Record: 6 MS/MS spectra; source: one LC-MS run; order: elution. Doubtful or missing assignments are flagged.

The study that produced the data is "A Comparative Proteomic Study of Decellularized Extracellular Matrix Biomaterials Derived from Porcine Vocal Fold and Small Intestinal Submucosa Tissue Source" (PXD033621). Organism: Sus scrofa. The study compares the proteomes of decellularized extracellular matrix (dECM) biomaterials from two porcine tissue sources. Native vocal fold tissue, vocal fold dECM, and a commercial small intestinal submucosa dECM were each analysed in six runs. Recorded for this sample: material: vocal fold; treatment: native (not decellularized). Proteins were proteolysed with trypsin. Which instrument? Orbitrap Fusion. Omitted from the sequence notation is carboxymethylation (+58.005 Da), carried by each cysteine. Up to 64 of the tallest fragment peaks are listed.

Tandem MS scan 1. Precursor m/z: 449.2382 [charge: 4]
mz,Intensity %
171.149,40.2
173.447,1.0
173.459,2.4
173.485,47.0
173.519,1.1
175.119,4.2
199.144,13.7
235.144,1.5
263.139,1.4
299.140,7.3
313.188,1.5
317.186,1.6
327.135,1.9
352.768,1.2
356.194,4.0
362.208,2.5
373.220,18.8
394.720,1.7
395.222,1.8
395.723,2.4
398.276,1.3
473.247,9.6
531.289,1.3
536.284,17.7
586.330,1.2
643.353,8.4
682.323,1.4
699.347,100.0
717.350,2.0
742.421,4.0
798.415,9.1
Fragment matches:
m/z 175.119: y1 +R
m/z 531.289: y4 +DQL
m/z 717.350: y6 +GE
m/z 699.347: y6-H2O
Candidates, best first:
* KKPLNIDHMGEDQLR 0.60
* other 0.40
Likely interfering peptide: VVYYPTR, 2+, precursor 449.25. Ions: b2 199.144, b3 362.208, y3 373.220, y4 536.284, y6 798.415

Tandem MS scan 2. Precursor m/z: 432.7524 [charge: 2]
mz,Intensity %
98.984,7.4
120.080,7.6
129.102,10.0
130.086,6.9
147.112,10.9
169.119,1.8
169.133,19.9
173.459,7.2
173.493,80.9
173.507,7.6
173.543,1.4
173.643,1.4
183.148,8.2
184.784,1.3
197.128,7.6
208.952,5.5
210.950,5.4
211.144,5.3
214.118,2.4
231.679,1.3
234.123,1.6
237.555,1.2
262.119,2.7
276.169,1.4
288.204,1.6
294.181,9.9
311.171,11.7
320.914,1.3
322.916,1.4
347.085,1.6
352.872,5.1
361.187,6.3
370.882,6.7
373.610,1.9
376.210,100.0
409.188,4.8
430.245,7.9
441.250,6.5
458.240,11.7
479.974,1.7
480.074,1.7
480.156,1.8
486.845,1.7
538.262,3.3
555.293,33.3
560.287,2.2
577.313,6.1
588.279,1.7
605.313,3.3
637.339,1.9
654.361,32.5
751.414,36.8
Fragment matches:
m/z 147.112: y1 +K
m/z 294.181: y2 +F
m/z 441.250: y3 +F
m/z 555.293: y4 +N
m/z 654.361: y5 +V
m/z 751.414: y6 +P
m/z 376.210: y6 2+
m/z 211.144: b2 +LP
m/z 129.102: y1-H2O
m/z 130.086: y1-NH3
m/z 276.169: y2-H2O
m/z 538.262: y4-NH3
m/z 637.339: y5-NH3
m/z 183.148: a2
m/z 169.133: internal PV-CO
m/z 197.128: internal PV
m/z 214.118: internal VN
m/z 234.123: internal NF-CO
m/z 262.119: internal NF
m/z 311.171: internal PVN
m/z 361.187: internal VNF
m/z 409.188: internal NFF
m/z 458.240: internal PVNF
m/z 120.080: imm. F
Candidates, best first:
* LPVNFFK 0.99

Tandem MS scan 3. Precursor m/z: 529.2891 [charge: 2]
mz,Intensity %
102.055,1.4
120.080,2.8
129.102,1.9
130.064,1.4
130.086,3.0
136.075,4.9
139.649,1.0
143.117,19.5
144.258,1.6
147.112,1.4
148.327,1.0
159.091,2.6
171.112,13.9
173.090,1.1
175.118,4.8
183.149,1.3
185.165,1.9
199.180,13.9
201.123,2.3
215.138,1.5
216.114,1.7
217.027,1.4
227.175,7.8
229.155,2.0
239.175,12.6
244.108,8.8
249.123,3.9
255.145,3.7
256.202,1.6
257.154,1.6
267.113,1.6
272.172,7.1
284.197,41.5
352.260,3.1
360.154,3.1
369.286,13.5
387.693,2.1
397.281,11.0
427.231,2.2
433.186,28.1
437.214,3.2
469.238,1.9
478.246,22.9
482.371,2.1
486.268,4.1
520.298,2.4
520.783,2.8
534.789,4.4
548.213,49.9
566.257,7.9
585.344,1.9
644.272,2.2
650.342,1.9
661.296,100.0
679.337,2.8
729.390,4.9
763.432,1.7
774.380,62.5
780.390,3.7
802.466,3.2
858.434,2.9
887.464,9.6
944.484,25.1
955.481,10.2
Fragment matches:
m/z 175.118: y1 +R
m/z 272.172: y2 +P
m/z 433.186: y3 +C
m/z 548.213: y4 +D
m/z 661.296: y5 +L
m/z 774.380: y6 +L
m/z 387.693: y6 2+
m/z 887.464: y7 +L
m/z 944.484: y8 +G
m/z 171.112: b2 +LG
m/z 284.197: b3 +L
m/z 397.281: b4 +L
m/z 255.145: y2-NH3
m/z 644.272: y5-NH3
m/z 143.117: a2
m/z 256.202: a3
m/z 369.286: a4
m/z 199.180: internal LL-CO
m/z 227.175: internal LL
Candidates, best first:
* LGLLLDCPR 0.99

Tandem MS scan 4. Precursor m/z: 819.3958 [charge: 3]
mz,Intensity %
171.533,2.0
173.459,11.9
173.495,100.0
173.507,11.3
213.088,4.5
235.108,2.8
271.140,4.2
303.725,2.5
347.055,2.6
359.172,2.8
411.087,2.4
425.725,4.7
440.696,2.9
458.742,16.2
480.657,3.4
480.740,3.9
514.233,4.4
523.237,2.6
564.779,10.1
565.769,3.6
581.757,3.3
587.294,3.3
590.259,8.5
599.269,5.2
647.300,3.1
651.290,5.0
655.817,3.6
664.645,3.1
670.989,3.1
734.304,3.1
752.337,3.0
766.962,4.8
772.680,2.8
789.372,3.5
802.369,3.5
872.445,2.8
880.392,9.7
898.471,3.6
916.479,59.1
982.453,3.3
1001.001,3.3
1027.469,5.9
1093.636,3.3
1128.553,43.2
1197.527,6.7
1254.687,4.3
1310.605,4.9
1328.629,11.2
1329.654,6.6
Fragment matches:
m/z 916.479: y8
m/z 458.742: y8 2+
m/z 1128.553: y10 +PD
m/z 564.779: y10 2+
m/z 651.290: b6
m/z 752.337: b7 +T
m/z 880.392: b8 +Q
m/z 440.696: b8 2+
m/z 1027.469: b9 +F
m/z 514.233: b9 2+
m/z 1328.629: b12 +TSL
m/z 898.471: y8-H2O
m/z 1197.527: b11-H2O
m/z 599.269: b11-H2O 2+
m/z 1310.605: b12-H2O
m/z 655.817: b12-H2O 2+
m/z 213.088: internal PD
Candidates, best first:
* GHAEQQTQFTSLPDPPDIEFAK 0.90

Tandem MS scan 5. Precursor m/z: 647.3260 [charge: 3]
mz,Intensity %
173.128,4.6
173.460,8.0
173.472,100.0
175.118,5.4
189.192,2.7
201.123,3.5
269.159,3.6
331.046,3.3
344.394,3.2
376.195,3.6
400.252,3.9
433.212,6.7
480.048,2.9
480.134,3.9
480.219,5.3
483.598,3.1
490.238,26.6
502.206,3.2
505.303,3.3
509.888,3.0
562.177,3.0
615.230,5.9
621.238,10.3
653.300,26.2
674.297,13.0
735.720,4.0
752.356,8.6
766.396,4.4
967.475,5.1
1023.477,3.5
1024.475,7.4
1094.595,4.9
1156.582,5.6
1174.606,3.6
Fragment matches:
m/z 175.118: y1 +R
m/z 376.195: y4 +GGS
m/z 433.212: y5 +G
m/z 490.238: y6 +G
m/z 653.300: y7 +Y
m/z 766.396: y8 +L
m/z 967.475: y11 +GGS
m/z 1024.475: y12 +G
m/z 1174.606: b15
m/z 1156.582: b15-H2O
Candidates, best first:
* GGSLLAGVGGFGGGSLYGGGGSR 0.90

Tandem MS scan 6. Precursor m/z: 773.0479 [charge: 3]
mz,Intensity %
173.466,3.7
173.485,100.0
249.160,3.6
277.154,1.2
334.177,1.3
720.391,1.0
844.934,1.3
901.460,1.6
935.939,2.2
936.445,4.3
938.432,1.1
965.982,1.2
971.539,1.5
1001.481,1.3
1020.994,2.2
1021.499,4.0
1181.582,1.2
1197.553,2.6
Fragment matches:
m/z 1197.553: y10
m/z 935.939: y16 2+
m/z 1020.994: y18 2+ +GI
m/z 277.154: b2 +LY
m/z 334.177: b3 +G
m/z 936.445: b8
m/z 1021.499: b18 2+
m/z 844.934: b15-H2O 2+
m/z 249.160: a2
Candidates, best first:
* LYGISLCQAILDETKGDYEK 0.90